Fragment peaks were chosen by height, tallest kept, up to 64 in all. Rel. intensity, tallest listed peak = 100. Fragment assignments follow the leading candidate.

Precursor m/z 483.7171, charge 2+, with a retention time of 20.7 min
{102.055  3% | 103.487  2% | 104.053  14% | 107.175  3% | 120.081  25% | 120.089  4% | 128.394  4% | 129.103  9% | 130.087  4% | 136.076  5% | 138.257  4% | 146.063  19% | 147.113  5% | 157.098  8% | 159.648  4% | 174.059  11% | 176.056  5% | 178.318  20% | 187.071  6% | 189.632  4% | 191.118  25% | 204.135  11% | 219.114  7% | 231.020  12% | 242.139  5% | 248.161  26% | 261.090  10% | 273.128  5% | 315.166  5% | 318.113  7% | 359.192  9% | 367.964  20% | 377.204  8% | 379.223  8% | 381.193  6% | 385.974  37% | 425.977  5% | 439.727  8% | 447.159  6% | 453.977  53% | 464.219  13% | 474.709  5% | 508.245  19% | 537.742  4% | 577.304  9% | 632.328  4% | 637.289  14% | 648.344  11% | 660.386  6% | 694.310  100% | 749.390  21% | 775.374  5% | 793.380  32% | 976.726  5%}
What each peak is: [(694.310, "y(6)"), (793.380, "y(7)"), (248.161, "y(2)"), (508.245, "y(4)"), (146.063, "a(1)"), (104.053, "immonium M"), (637.289, "y(5)"), (174.059, "b(1)"), (261.090, "int. EM"), (129.103, "y(1)-H2O"), (359.192, "y(3)-H2O"), (377.204, "y(3)"), (157.098, "int. VG"), (318.113, "int. GEM"), (187.071, "int. GE"), (474.709, "precursor-H2O++"), (273.128, "b(2)"), (775.374, "y(7)-H2O"), (147.113, "y(1)"), (130.087, "y(1)-NH3"), (102.055, "immonium E")]
Best match: [Acetyl]-MVGEMETK [high, 99%]
Formula: C39H67N9O15S2; Theoretical neutral mass: 965.4198 Da; Error: -0.2 ppm; Bond coverage: 7 of 7; Observed mass: 965.420 Da

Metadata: The sample is from Homo sapiens. Conditions of this sample: strain: HepG2; material: cell lysate; extract: biotinylated RNA probe streptavidin pull-down; fraction: gel band 05. The digestion used trypsin. What were the spectra measured on? Orbitrap Fusion Lumos.